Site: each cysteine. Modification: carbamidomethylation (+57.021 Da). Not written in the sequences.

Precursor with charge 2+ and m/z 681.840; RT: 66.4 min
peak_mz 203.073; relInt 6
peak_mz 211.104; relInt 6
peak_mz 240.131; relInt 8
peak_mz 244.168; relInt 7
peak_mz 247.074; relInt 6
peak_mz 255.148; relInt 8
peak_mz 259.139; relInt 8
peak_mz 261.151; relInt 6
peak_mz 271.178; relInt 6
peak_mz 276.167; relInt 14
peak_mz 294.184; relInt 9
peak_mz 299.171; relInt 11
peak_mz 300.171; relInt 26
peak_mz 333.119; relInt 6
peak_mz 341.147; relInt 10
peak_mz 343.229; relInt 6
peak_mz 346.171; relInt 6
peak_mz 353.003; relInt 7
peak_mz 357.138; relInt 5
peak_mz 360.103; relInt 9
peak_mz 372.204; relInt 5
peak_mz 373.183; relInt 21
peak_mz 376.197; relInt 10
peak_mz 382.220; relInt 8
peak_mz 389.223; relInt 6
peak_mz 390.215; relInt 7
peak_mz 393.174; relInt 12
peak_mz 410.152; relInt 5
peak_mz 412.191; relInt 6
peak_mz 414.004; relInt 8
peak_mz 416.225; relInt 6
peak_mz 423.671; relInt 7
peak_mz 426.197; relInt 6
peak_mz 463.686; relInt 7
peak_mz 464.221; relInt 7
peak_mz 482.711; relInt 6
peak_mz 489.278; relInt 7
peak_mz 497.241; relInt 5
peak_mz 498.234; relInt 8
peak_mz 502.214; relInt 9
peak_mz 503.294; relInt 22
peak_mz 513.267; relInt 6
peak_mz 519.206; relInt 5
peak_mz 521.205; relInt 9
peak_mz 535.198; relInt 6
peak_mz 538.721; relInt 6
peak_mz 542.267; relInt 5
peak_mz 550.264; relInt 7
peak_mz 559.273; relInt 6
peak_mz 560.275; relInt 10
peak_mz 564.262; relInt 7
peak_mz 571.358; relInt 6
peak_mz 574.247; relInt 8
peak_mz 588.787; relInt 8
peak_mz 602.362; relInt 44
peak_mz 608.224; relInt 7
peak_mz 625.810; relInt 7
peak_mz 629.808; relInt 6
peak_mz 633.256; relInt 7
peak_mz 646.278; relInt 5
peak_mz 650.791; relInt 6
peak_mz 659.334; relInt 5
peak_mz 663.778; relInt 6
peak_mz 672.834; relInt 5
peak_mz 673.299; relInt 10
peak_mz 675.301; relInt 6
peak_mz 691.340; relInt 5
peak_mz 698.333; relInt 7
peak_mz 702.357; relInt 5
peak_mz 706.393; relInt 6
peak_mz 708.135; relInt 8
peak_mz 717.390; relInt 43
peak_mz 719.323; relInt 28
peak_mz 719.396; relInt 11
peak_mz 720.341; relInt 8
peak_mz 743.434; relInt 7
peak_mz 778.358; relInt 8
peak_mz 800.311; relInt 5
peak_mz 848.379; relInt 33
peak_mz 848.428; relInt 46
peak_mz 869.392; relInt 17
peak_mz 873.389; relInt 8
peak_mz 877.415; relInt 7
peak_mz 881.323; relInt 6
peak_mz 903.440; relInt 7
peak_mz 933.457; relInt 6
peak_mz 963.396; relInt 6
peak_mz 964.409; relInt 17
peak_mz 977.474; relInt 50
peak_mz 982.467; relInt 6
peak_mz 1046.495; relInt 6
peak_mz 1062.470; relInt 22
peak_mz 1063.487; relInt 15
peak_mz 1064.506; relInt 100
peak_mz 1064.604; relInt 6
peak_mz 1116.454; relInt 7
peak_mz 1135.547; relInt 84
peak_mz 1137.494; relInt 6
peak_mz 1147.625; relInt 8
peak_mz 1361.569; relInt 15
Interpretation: NLASEMDVINTR [secure, 99%]
Modifications: none; Elemental formula: C55H95N17O21S; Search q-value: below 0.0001; Source protein: Protein hob1 (hob1, O74352); Location: 116-127; Taxon: Schizosaccharomyces pombe
Assignments: [(276.167, "y2"), (503.294, "y4"), (602.362, "y5"), (717.390, "y6"), (848.428, "y7"), (977.474, "y8"), (1064.506, "y9"), (1135.547, "y10"), (299.171, "b3"), (259.139, "y2-NH3"), (373.183, "y3-NH3"), (1046.495, "y9-H2O"), (559.273, "y10-H2O²⁺"), (497.241, "b5-H2O"), (271.178, "a3"), (672.834, "precursor-H2O²⁺"), (247.074, "internal MD")]

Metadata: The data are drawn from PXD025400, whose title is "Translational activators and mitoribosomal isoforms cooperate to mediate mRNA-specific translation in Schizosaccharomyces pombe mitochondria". The sample originates from Schizosaccharomyces pombe 927. The study identifies translational activators (Cbp7, Cbp8) and partners controlling Cytb and Cox1 synthesis in fission yeast mitochondria. cMyc-tagged Cbp7, Mrh5 and Ppr4 were immunoprecipitated from mitochondrial extracts, with an untagged wild type as control, and co-purifying proteins were identified by LC-MS/MS. Experimental condition: material: mitochondria; extract: anti-cMyc immunoprecipitate. Peptides were produced with trypsin as the protease. The mass spectrometer was timsTOF Pro.